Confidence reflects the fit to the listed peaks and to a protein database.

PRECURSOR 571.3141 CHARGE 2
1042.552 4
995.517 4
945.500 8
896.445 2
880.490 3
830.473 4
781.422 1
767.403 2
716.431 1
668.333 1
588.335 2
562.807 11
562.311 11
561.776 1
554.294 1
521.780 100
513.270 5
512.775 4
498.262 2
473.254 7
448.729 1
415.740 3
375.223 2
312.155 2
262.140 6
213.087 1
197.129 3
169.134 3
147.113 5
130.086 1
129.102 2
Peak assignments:
- 147.11: y1 +K
- 262.14: y2 +D
- 375.22: y3 +L
- 588.34: y5 +NV
- 716.43: y6 +K
- 830.47: y7 +N
- 415.74: y7 2+
- 945.50: y8 +D
- 473.25: y8 2+
- 1042.55: y9 +P
- 521.78: y9 2+
- 197.13: b2 +VP
- 312.16: b3 +D
- 554.29: b5 +NK
- 668.33: b6 +N
- 767.40: b7 +V
- 880.49: b8 +L
- 995.52: b9 +D
- 498.26: b9 2+
- 129.10: y1-H2O
- 130.09: y1-NH3
- 512.78: y9-H2O 2+
- 513.27: y9-NH3 2+
- 169.13: a2
- 562.31: precursor-H2O 2+
- 213.09: PD internal
- 562.81: precursor-H2O 2+ iso1
Leading candidate: VPDNKNVLDK
Est. probability: 99%

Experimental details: Sample conditions: run type: standard. Note that fragmentation was by HCD. Sample: chemically synthesised peptides.